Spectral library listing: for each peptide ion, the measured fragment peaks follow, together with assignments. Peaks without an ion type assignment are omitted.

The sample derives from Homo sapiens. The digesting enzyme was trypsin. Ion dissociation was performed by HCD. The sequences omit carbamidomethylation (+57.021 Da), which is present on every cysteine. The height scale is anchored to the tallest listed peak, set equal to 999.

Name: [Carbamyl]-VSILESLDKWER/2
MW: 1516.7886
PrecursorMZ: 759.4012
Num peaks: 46
115.0870 753 a1
143.0815 755 b1
173.1284 369 int(SI-CO)
175.1192 465 y1
183.1128 26 int(SI-H2O)
199.1810 100 int(IL-CO)
201.1232 301 int(SI)
202.1186 27 a2
212.1028 335 b2-H2O
215.1396 86 int(LE-CO)
227.1756 106 int(IL)
230.1133 779 b2
243.1344 134 int(LE)
296.1971 38 int(SIL-H2O)
304.1608 76 y2
314.2070 101 int(SIL)
315.2042 171 a3
316.1528 27 int(SLD)
325.1866 859 b3-H2O
330.1656 32 int(LES)
343.1975 595 b3
443.2519 43 int(SILE)
456.2804 159 b4
467.2431 109 y7++
490.2432 144 y3
522.7589 44 y8-H2O++
531.7610 101 y8++
588.3066 307 y9++
601.3090 32 y4-NH3
618.3351 819 y4
644.8445 73 y10++
645.3524 75 y10++ iso1
688.3611 110 y11++
716.3391 35 y5-NH3
733.3589 316 y5
750.8812 36 precursor-NH3++
846.4454 240 y6
915.4616 41 y7-H2O
916.4541 42 y7-NH3
933.4780 838 y7
1044.5112 204 y8-H2O
1045.5013 100 y8-NH3
1062.5201 977 y8
1158.5715 76 y9-NH3
1175.6068 999 y9
1375.7118 123 y11
Confidence: 0.99

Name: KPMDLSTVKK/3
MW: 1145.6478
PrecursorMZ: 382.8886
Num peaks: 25
129.1021 666 y1-H2O
130.0861 80 y1-NH3
147.1123 207 y1
173.1277 55 int(LS-CO)
201.1228 101 int(LS)
228.1707 51 int(VK)
238.1650 62 y4++
275.2074 195 y2
281.6814 67 y5++
338.2237 228 y6++
344.1250 76 int(PMD)
374.2750 102 y3
377.2131 824 precursor-NH3+++
395.7356 54 y7++
454.2098 51 b4-H2O
455.1973 262 b4-NH3
472.2205 646 b4
475.3232 446 y4
491.7723 68 b9-H2O++
509.7831 999 y9++
562.3568 325 y5
585.3052 362 b5
654.3198 52 b6-H2O
672.3340 59 b6
790.4620 226 y7
Confidence: 0.99

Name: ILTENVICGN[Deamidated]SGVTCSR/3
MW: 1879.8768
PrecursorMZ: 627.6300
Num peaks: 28
102.0552 68 immonium E
133.0430 405 immonium C(cam)
175.1197 650 y1
199.1807 984 a2
227.1756 440 b2
240.1340 79 int(GVT-H2O)
258.1452 69 int(GVT)
262.1498 73 y2
327.2034 117 int(NVI)
333.0863 106 int(CGN[Deamidated])
343.1615 65 int(ENV)
345.1414 248 int(TEN)
422.1805 95 y3
444.2102 222 int(TENV)
506.2013 73 y4-NH3
523.2321 999 y4
553.3021 84 b5-H2O
622.2935 89 y5
652.3666 256 b6-H2O
653.3591 105 b6-NH3
662.2889 69 y6-NH3
670.3867 202 b6
679.3183 552 y6
765.4510 93 b7-H2O
766.3494 542 y7
881.3856 236 y8
938.3946 387 y9
1098.4254 288 y10
Confidence: 0.90